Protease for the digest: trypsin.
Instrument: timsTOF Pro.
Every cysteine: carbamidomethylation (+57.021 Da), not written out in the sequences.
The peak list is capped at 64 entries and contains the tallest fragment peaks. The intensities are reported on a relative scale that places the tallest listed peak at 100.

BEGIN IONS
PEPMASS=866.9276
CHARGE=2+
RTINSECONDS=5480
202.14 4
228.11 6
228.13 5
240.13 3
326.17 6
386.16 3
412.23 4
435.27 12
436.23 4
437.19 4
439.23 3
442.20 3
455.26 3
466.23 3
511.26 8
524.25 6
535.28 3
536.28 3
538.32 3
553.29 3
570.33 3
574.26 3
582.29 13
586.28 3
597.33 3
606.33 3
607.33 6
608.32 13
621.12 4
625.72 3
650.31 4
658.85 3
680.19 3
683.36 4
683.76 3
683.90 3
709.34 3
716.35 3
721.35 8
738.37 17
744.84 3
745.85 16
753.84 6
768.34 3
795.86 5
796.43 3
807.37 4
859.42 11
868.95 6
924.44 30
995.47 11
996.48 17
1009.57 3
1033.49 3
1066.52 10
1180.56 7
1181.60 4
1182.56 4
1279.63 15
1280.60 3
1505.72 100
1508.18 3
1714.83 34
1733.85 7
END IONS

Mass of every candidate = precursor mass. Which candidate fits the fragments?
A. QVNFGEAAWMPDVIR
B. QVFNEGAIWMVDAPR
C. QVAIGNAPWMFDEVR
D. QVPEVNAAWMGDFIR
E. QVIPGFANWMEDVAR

D, which is QVPEVNAAWMGDFIR. Matched ions (b and y): 2 for A, 3 for B, 2 for C, 10 for D and 2 for E.

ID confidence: secure, 99%
Ion assignments: {"y3": 435.27, "y7": 924.44, "y8": 995.47, "y9": 1066.52, "y10": 1180.56, "y11": 1279.63, "y13": 1505.72, "b2": 228.13, "b5": 553.29, "b7": 738.37, "y13-NH3 2+": 744.84, "b4-H2O": 436.23, "b4-NH3": 437.19, "b5-H2O": 535.28, "b5-NH3": 536.28, "b6-NH3": 650.31, "b7-NH3": 721.35, "b12-H2O": 1280.60, "internal-VPE": 326.17, "internal-PEVNAA": 582.29}